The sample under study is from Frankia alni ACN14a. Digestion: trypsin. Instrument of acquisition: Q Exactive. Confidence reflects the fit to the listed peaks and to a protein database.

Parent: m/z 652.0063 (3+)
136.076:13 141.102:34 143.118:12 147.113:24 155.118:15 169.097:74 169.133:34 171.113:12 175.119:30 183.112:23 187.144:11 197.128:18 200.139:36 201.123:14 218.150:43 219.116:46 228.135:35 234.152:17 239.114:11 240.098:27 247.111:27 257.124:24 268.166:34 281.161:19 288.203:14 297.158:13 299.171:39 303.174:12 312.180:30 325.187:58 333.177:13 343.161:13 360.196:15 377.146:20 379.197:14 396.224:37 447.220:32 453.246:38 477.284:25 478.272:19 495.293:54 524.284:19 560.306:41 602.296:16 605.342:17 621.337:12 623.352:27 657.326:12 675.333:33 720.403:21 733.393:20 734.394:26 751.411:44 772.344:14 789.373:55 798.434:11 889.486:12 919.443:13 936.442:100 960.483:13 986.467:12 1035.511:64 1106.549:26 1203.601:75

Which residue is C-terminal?
Lysine, i.e. K.

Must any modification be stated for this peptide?
No reportable modification.

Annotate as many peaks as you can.
936.44 -> y8 | 1203.60 -> y11 | 169.10 -> internal-AP | 1035.51 -> y9 | 325.19 -> internal-PVQ | 789.37 -> y7 | 495.29 -> b5 | 751.41 -> b7 | 218.15 -> y2 | 560.31 -> y5 | 299.17 -> b3 | 453.25 -> internal-PVQQ | 396.22 -> b4 | 200.14 -> a2 | 228.14 -> b2 | 141.10 -> internal-AP-CO | 169.13 -> internal-PV-CO | 268.17 -> internal-VAP | 675.33 -> y6 | 447.22 -> y4 | 623.35 -> b6 | 1106.55 -> y10 | 477.28 -> b5-H2O | 257.12 -> internal-QQ | 147.11 -> y1 | 377.15 -> internal-FND | 733.39 -> b7-H2O | 281.16 -> b3-H2O | 197.13 -> internal-PV | 605.34 -> b6-H2O | 201.12 -> y2-NH3 | 379.20 -> b4-NH3 | 772.34 -> y7-NH3 | 333.18 -> y3 | 343.16 -> internal-NDL | 297.16 -> internal-QPA | 171.11 -> internal-VA | 621.34 -> internal-PVQQPA | 143.12 -> internal-VA-CO | 657.33 -> y6-H2O

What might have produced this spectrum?
QVAPVQQPAVFNDLNDAK
How sure: 99%
Runners-up: none found